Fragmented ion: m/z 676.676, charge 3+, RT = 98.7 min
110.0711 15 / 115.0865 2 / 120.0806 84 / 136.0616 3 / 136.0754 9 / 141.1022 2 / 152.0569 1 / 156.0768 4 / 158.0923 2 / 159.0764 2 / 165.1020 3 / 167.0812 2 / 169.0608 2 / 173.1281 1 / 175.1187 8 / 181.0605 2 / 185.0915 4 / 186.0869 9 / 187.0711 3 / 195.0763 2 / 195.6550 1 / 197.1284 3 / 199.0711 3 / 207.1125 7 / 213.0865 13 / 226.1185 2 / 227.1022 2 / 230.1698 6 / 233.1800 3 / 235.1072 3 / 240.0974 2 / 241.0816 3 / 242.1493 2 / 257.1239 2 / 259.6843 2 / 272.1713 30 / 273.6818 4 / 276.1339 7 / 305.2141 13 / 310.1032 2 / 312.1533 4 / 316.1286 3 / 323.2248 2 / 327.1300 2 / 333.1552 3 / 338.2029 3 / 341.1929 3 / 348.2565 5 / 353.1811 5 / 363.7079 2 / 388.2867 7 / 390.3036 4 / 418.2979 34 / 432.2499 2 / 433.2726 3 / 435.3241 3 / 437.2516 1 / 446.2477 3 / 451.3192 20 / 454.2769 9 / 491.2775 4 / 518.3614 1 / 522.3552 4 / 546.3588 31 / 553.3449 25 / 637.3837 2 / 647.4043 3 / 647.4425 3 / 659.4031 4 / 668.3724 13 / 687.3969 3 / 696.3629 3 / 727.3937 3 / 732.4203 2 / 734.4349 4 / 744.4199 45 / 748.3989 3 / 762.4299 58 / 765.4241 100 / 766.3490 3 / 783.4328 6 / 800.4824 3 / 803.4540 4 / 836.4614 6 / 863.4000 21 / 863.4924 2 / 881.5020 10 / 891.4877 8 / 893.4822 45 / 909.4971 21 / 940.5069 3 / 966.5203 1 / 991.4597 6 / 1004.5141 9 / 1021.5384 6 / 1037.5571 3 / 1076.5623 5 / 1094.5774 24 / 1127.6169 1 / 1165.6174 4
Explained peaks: 175.12: y(1) | 272.17: y(2) | 766.35: y(6) | 863.40: y(7) | 991.46: y(9) | 418.30: b(1) | 546.36: b(2) | 762.43: b(4) | 909.50: b(5) | 1037.56: b(6) | 1094.58: b(7) | 1165.62: b(8) | 158.09: y(1)-17 | 341.19: y(3)-98 | 454.28: y(4)-98 | 553.34: y(5)-98 | 668.37: y(6)-98 | 765.42: y(7)-98 | 836.46: y(8)-98 | 893.48: y(9)-98 | 1021.54: y(10)-98 | 744.42: b(4)-18 | 891.49: b(5)-18 | 1076.56: b(7)-18 | 390.30: a(1) | 518.36: a(2) | 647.40: a(3) | 734.43: a(4) | 881.50: a(5) | 185.09: int PD-28 | 186.09: int QG | 207.11: int SF-28 | 213.09: int PD | 226.12: int GAP | 235.11: int SF | 257.12: int QGA | 276.13: int FQ | 312.15: int PDV | 333.16: int FQG | 120.08: imm F | 305.21: tag ion
Ranked matches:
1. [TMTpro]-LQESFQGAPDVIS[Phospho]PR	99%
Modifications: a TMTpro tag on the N-terminus and phosphorylation on S13 | Chemical formula: C80[13C]7H140N21[15N]2O30P | Calculated mass: 2027.0050 Da | Source protein: Tripartite motif-containing protein 46 (Trim46, A0A0G2JXN2) | Measured neutral mass: 2027.006 Da | Residues the ladder does not order: E3-S4, D10-S13

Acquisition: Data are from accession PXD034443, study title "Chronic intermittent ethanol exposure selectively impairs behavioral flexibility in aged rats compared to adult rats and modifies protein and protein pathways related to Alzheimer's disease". Sampled organism(s): Rattus norvegicus. Recorded for this sample: material: hippocampus; time: aged (70 weeks old at start); extract: phosphopeptide enrichment; tmt mix: ethanol gavage and water gavage rats; fraction: 11. Peptides were produced with trypsin as the protease. Recorded on Q Exactive HF.